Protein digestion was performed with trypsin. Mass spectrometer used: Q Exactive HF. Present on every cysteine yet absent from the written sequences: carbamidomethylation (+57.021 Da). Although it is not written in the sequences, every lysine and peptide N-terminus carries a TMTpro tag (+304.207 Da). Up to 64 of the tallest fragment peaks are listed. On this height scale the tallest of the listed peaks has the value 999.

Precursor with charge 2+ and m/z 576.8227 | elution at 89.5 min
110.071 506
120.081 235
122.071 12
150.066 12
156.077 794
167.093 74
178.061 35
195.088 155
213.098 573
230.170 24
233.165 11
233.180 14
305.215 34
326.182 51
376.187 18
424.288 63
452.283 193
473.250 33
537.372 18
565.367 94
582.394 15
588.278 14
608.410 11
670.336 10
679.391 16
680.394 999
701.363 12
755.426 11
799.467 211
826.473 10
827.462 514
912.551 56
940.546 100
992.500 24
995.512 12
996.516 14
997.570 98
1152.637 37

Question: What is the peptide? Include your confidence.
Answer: FLDFIGH (high)

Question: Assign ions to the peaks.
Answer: y1 +H = 156.077, y2 +G = 213.098, y3 +I = 326.182, y4 +F = 473.250, y5 +D = 588.278, y6 +L = 701.363, b1 +F = 452.283, b2 +L = 565.367, b3 +D = 680.394, b4 +F = 827.462, b5 +I = 940.546, b6 +G = 997.570, y2-H2O = 195.088, a1 = 424.288, a2 = 537.372, a4 = 799.467, a5 = 912.551, parent = 1152.637, int LDF = 376.187, Imm-H = 110.071, Imm-F = 120.081, intact tag = 305.215